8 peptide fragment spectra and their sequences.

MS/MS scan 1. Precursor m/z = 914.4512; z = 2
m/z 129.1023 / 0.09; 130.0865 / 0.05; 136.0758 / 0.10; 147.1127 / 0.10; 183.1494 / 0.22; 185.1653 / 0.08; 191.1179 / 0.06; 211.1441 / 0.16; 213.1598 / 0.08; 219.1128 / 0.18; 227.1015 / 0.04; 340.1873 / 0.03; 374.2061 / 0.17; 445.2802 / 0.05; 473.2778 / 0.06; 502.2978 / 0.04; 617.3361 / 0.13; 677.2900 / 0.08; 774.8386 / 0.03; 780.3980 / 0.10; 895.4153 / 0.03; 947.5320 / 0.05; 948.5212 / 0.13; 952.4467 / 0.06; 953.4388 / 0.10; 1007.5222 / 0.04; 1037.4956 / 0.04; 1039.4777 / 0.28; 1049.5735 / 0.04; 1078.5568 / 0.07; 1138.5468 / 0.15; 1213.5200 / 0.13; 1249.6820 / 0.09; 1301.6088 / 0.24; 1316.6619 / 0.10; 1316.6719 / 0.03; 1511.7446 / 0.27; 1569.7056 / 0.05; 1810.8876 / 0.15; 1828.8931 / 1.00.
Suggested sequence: ERFEDYIMEIGANIK
Assignment confidence: probable
Modified residues: none
Monoisotopic mass: 1826.8873 Da
Backbone bonds with an ion: 6 of 14
Protein's organism: Nematostella vectensis
Ions assigned:
ion	m/z
y1	147.11
y4	445.28
y5	502.30
b5	677.29
b7	953.44
b9	1213.52
y1-H2O	129.10
y1-NH3	130.09
imm(Y)	136.08

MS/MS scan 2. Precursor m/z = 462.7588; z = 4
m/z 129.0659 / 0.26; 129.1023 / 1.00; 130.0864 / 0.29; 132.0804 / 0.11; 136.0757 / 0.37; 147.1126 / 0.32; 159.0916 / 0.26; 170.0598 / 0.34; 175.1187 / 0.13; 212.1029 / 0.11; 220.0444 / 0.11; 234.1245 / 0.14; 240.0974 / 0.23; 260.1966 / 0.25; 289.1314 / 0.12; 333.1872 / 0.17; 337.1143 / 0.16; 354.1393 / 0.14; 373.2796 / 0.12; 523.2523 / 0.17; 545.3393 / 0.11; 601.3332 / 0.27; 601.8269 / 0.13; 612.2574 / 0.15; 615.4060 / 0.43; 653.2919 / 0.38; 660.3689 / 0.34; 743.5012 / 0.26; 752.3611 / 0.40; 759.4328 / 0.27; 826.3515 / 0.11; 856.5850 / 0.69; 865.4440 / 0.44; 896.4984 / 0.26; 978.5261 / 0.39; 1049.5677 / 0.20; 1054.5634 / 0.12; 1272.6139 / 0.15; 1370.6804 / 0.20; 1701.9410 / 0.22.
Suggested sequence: EQNFKTEDLKEIILK
Assignment confidence: probable
Modified residues: none
Monoisotopic mass: 1847.0040 Da
Backbone bonds with an ion: 6 of 14
Protein's organism: Nematostella vectensis
Ions assigned:
ion	m/z
y1	147.11
y2	260.20
y3	373.28
y5	615.41
y6	743.50
y7	856.59
y1-H2O	129.10
y1-NH3	130.09
y14-NH3	1701.94
b2-H2O	240.10
b3-H2O	354.14

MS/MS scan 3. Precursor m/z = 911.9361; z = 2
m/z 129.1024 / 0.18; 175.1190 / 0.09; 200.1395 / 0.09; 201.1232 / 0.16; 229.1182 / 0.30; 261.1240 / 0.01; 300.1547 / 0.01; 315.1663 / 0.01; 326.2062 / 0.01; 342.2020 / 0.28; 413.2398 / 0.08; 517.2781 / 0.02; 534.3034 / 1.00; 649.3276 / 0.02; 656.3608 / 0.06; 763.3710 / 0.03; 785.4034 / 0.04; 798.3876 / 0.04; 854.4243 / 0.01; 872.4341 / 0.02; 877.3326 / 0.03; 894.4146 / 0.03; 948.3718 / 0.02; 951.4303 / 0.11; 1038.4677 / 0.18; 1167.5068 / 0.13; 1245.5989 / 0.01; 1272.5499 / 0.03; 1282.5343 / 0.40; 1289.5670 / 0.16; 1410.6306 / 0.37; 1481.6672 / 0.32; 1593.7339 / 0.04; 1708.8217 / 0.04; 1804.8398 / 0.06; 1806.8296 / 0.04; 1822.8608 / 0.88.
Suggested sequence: DLLAKDESGMNDPYVR
Assignment confidence: secure
Modified residues: none
Monoisotopic mass: 1821.8567 Da
Backbone bonds with an ion: 13 of 15
Ions assigned:
ion	m/z
y1	175.12
y4	534.30
y5	649.33
y6	763.37
y7	894.41
y8	951.43
y9	1038.47
y10	1167.51
y11	1282.53
y12	1410.63
y13	1481.67
y15++	854.42
b2	229.12
b3	342.20
b4	413.24
b6	656.36
b7	785.40
b8	872.43
b12	1289.57
y4-NH3	517.28
b12-NH3	1272.55
a2	201.12
p	1822.86
internal-AK	200.14
internal-PY	261.12
internal-AKD	315.17

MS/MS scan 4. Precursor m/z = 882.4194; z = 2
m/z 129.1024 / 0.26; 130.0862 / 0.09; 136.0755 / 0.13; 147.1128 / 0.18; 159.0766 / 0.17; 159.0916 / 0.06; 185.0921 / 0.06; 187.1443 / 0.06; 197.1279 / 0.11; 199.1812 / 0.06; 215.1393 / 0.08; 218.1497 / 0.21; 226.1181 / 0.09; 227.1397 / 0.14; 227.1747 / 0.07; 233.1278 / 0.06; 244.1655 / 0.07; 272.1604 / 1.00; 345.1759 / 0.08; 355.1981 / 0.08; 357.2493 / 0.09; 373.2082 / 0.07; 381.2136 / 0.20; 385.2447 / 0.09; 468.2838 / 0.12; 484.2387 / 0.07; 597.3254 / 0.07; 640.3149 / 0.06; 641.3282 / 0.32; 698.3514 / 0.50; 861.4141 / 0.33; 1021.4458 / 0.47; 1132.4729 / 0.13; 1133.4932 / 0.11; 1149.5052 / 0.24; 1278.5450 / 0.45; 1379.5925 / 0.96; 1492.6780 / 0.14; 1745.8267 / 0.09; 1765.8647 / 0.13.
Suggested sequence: TGLLTEQC(cam)YGPYYAK
Assignment confidence: secure
Modified residues: carbamidomethylation on C8
Monoisotopic mass: 1762.8236 Da
Backbone bonds with an ion: 12 of 14
Protein's organism: Nematostella vectensis
Ions assigned:
ion	m/z
y1	147.11
y2	218.15
y3	381.21
y5	641.33
y6	698.35
y7	861.41
y8	1021.45
y9	1149.51
y10	1278.55
y11	1379.59
y12	1492.68
b2	159.08
b3	272.16
b4	385.24
y1-H2O	129.10
y1-NH3	130.09
y9-NH3	1132.47
b5-H2O	468.28
b6-H2O	597.33
a3	244.17
a4	357.25
internal-LT-CO	187.14
internal-LT-H2O	197.13
internal-LL-CO	199.18
internal-LT	215.14
internal-LL	227.17
imm(Y)	136.08

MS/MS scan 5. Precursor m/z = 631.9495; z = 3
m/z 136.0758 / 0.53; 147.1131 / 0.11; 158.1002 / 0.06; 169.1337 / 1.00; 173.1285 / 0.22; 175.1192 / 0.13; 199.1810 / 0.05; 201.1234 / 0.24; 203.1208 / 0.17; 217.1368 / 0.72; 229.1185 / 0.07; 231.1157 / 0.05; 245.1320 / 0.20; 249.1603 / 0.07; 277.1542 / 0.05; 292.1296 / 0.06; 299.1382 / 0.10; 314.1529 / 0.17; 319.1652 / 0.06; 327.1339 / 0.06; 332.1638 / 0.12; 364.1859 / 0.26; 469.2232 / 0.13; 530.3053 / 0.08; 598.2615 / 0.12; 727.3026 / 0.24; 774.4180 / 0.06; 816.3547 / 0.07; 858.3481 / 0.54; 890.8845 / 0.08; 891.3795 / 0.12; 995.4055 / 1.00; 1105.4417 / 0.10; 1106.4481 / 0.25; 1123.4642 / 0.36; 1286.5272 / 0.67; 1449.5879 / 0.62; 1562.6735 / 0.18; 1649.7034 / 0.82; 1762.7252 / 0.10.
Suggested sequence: IMSLYYQHMEEYMR
Assignment confidence: secure
Modified residues: none
Monoisotopic mass: 1892.8259 Da
Backbone bonds with an ion: 12 of 13
Protein's organism: Nematostella vectensis
Ions assigned:
ion	m/z
y1	175.12
y3	469.22
y4	598.26
y5	727.30
y6	858.35
y7	995.41
y8	1123.46
y9	1286.53
y10	1449.59
y11	1562.67
y12	1649.70
y13++	890.88
b2	245.13
b3	332.16
y8-H2O	1105.44
y8-NH3	1106.45
y12-H2O++	816.35
y13-H2O	1762.73
b3-H2O	314.15
a2	217.14
internal-SL-CO	173.13
internal-SL	201.12
internal-LY-CO	249.16
internal-LY	277.15
internal-YQ	292.13
internal-YY-CO	299.14
internal-YY	327.13
internal-SLY	364.19
imm(Y)	136.08
y13++ isotope	891.38

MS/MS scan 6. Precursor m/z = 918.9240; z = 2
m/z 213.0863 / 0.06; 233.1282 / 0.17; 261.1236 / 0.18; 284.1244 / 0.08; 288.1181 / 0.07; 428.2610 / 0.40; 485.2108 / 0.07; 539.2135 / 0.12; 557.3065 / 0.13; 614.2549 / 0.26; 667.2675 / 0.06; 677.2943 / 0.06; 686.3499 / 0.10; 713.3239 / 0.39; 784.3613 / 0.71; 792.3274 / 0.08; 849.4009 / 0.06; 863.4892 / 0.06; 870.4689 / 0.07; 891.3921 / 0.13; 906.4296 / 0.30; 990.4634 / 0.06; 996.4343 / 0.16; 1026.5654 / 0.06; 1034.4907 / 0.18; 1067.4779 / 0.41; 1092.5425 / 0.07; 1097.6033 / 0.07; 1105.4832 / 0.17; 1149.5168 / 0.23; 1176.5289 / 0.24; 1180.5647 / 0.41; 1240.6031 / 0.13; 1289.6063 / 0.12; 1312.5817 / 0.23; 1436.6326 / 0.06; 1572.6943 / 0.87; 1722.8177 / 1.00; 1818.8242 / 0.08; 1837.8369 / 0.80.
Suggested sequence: TGELM(ox)LADVVDNDSWR
Assignment confidence: probable
Modified residues: oxidation on M5
Monoisotopic mass: 1835.8360 Da
Backbone bonds with an ion: 9 of 15
Protein's organism: Nematostella vectensis
Ions assigned:
ion	m/z
y5	677.29
y6	792.33
y7	891.39
y8	990.46
y9	1105.48
y10	1176.53
y11	1289.61
y12	1436.63
b3	288.12

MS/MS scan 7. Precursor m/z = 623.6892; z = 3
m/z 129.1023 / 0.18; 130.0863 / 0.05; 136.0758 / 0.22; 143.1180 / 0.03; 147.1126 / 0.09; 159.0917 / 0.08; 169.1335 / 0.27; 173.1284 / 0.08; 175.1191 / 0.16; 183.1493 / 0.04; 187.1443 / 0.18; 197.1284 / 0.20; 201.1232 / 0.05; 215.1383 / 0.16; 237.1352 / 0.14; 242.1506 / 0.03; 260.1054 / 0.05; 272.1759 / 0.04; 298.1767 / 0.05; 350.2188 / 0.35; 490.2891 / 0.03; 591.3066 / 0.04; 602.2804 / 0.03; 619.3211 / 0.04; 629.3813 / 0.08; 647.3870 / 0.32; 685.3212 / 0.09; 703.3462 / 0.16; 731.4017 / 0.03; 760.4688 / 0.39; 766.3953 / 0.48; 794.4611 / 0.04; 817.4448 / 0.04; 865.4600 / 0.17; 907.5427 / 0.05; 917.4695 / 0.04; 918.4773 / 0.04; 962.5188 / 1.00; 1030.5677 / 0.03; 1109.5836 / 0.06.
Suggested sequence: VHIPSLLFPVFEETIK
Assignment confidence: secure
Modified residues: none
Monoisotopic mass: 1868.0448 Da
Backbone bonds with an ion: 10 of 15
Protein's organism: Nematostella vectensis
Ions assigned:
ion	m/z
y1	147.11
y4	490.29
y5	619.32
y6	766.40
y7	865.46
y8	962.52
y9	1109.58
b2	237.14
b3	350.22
b6	647.39
b7	760.47
b8	907.54
y1-H2O	129.10
y1-NH3	130.09
b4-H2O++	215.14
b6-H2O	629.38
internal-PV-CO	169.13
internal-SL-CO	173.13
internal-PV	197.13
internal-SL	201.12
internal-IPS	298.18
internal-PVFEE	602.28

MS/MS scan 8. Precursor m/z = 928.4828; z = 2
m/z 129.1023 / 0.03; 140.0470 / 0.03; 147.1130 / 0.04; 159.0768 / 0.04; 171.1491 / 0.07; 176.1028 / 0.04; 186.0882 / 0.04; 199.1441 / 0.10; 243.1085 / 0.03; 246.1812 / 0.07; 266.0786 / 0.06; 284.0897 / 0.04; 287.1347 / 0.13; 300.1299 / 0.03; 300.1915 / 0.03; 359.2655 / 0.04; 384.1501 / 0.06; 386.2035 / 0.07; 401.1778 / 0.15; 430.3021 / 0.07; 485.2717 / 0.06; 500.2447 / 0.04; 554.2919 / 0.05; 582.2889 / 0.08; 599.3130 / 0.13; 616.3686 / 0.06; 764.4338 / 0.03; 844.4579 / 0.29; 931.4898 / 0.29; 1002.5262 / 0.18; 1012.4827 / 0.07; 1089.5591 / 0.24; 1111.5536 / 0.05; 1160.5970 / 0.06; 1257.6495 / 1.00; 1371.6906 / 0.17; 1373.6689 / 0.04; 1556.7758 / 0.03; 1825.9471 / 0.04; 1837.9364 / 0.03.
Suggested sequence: VVTGQNPASASPMGEAIVK
Assignment confidence: secure
Modified residues: none
Monoisotopic mass: 1854.9509 Da
Backbone bonds with an ion: 14 of 18
Ions assigned:
ion	m/z
y1	147.11
y2	246.18
y3	359.27
y4	430.30
y6	616.37
y8	844.46
y9	931.49
y10	1002.53
y11	1089.56
y12	1160.60
y13	1257.65
y14	1371.69
y16	1556.78
b2	199.14
b3	300.19
b5	485.27
b6	599.31
y1-H2O	129.10
b6-NH3	582.29
a2	171.15
internal-TG	159.08
internal-GQ	186.09
internal-QN	243.11
internal-TGQ	287.13
internal-GQN	300.13
internal-VTGQ	386.20
internal-TGQN	401.18

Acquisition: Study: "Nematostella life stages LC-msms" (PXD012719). Organism of origin: Nematostella vectensis. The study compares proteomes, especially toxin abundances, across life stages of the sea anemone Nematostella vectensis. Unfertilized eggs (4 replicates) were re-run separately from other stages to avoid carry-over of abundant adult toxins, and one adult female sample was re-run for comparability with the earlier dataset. The proteins were cleaved with trypsin. The mass spectrometer was Q Exactive. The peak lists were processed by MaxQuant, which moves fragments of known charge to their 1+ m/z.